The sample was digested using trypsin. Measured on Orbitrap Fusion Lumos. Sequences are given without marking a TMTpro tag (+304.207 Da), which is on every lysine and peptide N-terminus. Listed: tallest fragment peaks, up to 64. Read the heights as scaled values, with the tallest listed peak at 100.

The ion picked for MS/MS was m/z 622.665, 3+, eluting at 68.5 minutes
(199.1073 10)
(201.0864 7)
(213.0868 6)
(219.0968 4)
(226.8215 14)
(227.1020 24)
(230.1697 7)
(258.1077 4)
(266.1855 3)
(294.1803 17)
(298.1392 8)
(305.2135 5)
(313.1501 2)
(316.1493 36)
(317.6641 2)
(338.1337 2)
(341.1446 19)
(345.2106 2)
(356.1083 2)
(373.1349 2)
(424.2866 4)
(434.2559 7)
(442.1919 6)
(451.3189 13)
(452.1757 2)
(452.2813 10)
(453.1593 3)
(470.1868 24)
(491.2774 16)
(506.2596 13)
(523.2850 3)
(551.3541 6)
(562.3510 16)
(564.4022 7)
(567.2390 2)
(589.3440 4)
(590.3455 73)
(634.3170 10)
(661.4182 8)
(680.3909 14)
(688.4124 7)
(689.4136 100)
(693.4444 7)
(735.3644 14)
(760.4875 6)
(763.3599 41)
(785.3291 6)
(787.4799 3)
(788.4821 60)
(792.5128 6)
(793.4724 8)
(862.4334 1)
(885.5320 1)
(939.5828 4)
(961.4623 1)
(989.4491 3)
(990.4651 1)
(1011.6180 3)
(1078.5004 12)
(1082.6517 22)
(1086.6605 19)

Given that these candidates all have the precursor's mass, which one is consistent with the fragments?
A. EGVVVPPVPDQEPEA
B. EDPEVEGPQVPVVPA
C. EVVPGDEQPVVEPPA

A, which is EGVVVPPVPDQEPEA.

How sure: confident, 99%
Annotation: 219.10 is y2+, 316.15 is y3+, 785.33 is y7+, 1078.50 is y10+, 434.26 is b1+, 491.28 is b2+, 590.35 is b3+, 689.41 is b4+, 788.48 is b5+, 885.53 is b6+, 201.09 is y2-H2O+, 298.14 is y3-H2O+, 562.35 is a3+, 661.42 is a4+, 760.49 is a5+, 199.11 is int. EP-CO, 213.09 is int. PD, 227.10 is int. EP, 258.11 is int. QE, 294.18 is int. VPP, 341.14 is int. PDQ, 373.13 is int. DQE, 470.19 is int. PDQE, 506.26 is int. PPVPD, 567.24 is int. PDQEP, 634.32 is int. PPVPDQ, 305.21 is intact tag